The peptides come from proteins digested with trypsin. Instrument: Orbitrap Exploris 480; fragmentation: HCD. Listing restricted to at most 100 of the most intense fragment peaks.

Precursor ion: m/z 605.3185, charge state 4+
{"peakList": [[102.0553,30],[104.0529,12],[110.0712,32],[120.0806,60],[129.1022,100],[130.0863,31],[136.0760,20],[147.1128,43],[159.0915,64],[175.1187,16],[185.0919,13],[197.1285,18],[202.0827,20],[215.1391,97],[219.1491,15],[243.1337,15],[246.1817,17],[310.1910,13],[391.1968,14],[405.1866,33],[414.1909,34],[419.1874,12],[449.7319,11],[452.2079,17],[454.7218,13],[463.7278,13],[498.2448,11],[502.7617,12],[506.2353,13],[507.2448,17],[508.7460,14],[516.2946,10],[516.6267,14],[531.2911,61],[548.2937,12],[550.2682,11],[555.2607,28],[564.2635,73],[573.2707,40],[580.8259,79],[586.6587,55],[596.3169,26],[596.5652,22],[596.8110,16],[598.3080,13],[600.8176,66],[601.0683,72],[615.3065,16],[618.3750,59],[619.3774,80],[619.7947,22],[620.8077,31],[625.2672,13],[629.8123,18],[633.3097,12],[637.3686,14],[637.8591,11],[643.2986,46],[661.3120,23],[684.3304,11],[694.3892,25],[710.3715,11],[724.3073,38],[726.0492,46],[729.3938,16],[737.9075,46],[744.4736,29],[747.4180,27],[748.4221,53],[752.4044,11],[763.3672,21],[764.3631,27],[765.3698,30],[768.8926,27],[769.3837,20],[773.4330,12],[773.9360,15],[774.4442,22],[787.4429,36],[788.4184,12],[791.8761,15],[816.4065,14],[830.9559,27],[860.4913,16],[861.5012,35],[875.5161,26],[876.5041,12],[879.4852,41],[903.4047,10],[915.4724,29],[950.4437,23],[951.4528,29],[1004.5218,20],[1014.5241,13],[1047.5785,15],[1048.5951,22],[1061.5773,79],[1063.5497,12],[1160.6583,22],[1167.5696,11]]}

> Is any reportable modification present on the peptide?
Modifications to report: none.

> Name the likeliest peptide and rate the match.
EIGHSHPSVSNIVGEMTARGLVK
Confidence in the match: very high

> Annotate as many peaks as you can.
102.0553 -> a1, 104.0529 -> immonium M, 110.0712 -> immonium H, 129.1022 -> y1-H2O, 130.0863 -> y1-NH3, 147.1128 -> y1, 185.0919 -> int(PS), 202.0827 -> int(SN), 215.1391 -> a2, 243.1337 -> b2, 246.1817 -> y2, 414.1909 -> b8-H2O++, 463.7278 -> b9-H2O++, 506.2353 -> b5-H2O, 507.2448 -> b10-H2O++, 531.2911 -> y10++, 564.2635 -> b11-H2O++, 573.2707 -> b11++, 580.8259 -> y11++, 586.6587 -> y17+++, 600.8176 -> p-H2O++++, 601.0683 -> p-NH3++++, 620.8077 -> b12-H2O++, 629.8123 -> b12++, 633.3097 -> a6, 637.3686 -> y12++, 643.2986 -> b6-H2O, 661.3120 -> b6, 694.3892 -> y13++, 726.0492 -> y21+++, 729.3938 -> y14-NH3++, 737.9075 -> y14++, 744.4736 -> y7, 763.3672 -> b15-H2O++, 787.4429 -> y15++, 830.9559 -> y16++, 875.5161 -> y8, 879.4852 -> y17++, 1061.5773 -> y10